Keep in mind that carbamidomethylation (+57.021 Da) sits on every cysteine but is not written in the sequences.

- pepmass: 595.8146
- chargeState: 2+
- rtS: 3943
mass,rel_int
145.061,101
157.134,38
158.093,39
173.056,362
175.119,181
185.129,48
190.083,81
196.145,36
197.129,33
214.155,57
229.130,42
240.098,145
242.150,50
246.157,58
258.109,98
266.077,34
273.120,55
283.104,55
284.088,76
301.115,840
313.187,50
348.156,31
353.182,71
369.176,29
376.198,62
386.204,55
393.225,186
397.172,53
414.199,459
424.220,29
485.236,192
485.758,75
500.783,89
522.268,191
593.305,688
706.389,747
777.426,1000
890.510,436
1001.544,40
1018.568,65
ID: [Carbamyl]-EQLAIAEFAR
Estimated probability: 90%
Mods: carbamylation on the N-terminus
Calculated mass: 1189.6091 Da
Mass error: +4.6 ppm
Bonds covered: 9 of 9
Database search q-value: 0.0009
Protein match: T-complex protein 1 subunit alpha (TCP1, P17987)
Species: Homo sapiens
Stretches of unproven order: none
Peak annotations:
- a_1, 145.061
- int(LA-CO), 157.134
- y_1-NH3, 158.093
- b_1, 173.056
- y_1, 175.119
- int(LA), 185.129
- int(QL-CO), 214.155
- y_2-NH3, 229.130
- int(QL), 242.150
- y_2, 246.157
- a_2, 273.120
- b_2-H2O, 283.104
- b_2-NH3, 284.088
- b_2, 301.115
- int(QLA), 313.187
- int(AEF), 348.156
- y_3-NH3, 376.198
- a_3, 386.204
- y_3, 393.225
- b_3-NH3, 397.172
- b_3, 414.199
- b_4, 485.236
- y_9-H2O++, 500.783
- y_4, 522.268
- y_5, 593.305
- y_6, 706.389
- y_7, 777.426
- y_8, 890.510
- y_9-NH3, 1001.544
- y_9, 1018.568

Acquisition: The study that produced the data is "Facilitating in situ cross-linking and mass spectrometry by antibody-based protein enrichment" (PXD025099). Origin (species): Homo sapiens. The study tests whether antibody-based enrichment after in situ cross-linking of living cells raises the number of cross-links identified on a target protein and its interactors. Here cell lysates were immunoprecipitated with an antibody against the CCT chaperonin, after no cross-linking, formaldehyde cross-linking or DSS cross-linking. Sample details: treatment: no cross-linker; extract: anti-CCT antibody immunoprecipitation. The peptides come from proteins digested with trypsin. The spectra come from Q Exactive HF, and fragmentation was by HCD.